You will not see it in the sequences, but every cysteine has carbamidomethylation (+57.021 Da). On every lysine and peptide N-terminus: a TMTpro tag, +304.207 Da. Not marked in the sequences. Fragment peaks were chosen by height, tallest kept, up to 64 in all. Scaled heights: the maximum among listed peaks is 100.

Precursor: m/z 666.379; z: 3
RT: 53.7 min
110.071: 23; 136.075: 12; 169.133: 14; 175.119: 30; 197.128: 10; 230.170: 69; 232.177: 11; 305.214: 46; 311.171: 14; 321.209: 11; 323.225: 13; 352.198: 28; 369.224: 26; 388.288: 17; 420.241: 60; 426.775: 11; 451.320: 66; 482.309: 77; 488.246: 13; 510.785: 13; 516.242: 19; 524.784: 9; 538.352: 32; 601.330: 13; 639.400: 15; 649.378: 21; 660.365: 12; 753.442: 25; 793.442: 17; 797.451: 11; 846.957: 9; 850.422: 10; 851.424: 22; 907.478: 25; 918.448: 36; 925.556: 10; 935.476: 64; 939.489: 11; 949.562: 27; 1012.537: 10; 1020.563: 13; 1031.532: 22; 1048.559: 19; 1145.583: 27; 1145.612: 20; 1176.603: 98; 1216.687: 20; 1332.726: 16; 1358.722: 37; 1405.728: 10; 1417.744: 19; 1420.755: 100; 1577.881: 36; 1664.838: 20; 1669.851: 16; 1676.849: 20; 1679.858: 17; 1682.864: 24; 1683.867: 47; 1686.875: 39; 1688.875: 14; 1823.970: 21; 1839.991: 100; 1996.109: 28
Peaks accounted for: y1 +K (451.320), y2 +S (538.352), y3 +T (639.400), y4 +N (753.442), y6 +PV (949.562), y11 (1577.881), b1 +D (420.241), b5 (935.476), b6 +L (1048.559), b6++ (524.784), b7 +P (1145.612), b9 +VN (1358.722), b5-NH3 (918.448), b6-NH3 (1031.532), a5 (907.478), a6 (1020.563), int PVN (311.171), int TREE (516.242), whole tag (305.214)
What it could be:
- DTREELPVNTSK (prob. 99%)
Formula: C73[13C]14H147N19[15N]4O29
Explained intensity: 34%
Cleavages seen: 8 of 11
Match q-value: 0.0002
From protein: Protein LYRIC (Mtdh, Q80WJ7)
Location: 465-476
Organism: Mus musculus

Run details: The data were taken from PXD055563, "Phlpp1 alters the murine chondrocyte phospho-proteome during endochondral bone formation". Sampled organism(s): Mus musculus. Conditions of this sample: material: chondrocytes; extract: total protein (unenriched); fraction: 08. Protein cleavage by trypsin. Spectra from Orbitrap Fusion Lumos.